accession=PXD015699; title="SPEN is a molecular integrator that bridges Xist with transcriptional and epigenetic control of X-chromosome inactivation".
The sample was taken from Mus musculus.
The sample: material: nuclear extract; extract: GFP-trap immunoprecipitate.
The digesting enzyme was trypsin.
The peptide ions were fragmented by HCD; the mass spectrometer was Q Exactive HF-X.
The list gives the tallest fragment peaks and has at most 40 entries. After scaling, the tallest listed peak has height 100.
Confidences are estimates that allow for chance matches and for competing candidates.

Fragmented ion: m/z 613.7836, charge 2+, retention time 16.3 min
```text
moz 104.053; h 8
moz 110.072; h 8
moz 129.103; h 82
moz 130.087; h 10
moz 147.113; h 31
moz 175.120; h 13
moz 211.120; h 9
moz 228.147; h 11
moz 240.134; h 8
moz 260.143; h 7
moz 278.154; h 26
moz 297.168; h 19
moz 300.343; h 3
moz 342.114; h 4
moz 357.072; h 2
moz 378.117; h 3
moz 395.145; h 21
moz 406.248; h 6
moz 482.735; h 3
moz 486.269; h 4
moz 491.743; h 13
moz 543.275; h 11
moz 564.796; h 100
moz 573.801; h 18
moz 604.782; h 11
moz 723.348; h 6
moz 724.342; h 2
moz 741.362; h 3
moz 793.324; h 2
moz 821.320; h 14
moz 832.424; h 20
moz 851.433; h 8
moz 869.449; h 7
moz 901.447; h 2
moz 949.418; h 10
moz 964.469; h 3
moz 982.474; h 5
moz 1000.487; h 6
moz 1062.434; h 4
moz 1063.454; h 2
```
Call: ARS[Phospho]PAEEKMK (0.99)
Molecular formula: C47H84N15O19PS | Error: +0.0 ppm | Bonds covered: 5 of 9 | Residues the ladder does not order: A1-R2, P4-E7
Peak labels:
- 564.796: p-H3PO4 2+
- 129.103: y1-H2O
- 147.113: y1
- 278.154: y2
- 395.145: b3
- 832.424: y7
- 297.168: b3-H3PO4
- 821.320: b7
- 491.743: b9-H3PO4 2+
- 604.782: p-H2O 2+
- 228.147: b2
- 130.087: y1-NH3
- 949.418: b8
- 211.120: b2-NH3
- 104.053: imm. M
- 851.433: b8-H3PO4
- 260.143: y2-H2O
- 723.348: b7-H3PO4
- 406.248: y3
- 982.474: b9-H3PO4
- 378.117: b3-NH3
- 901.447: y8-H3PO4
- 793.324: a7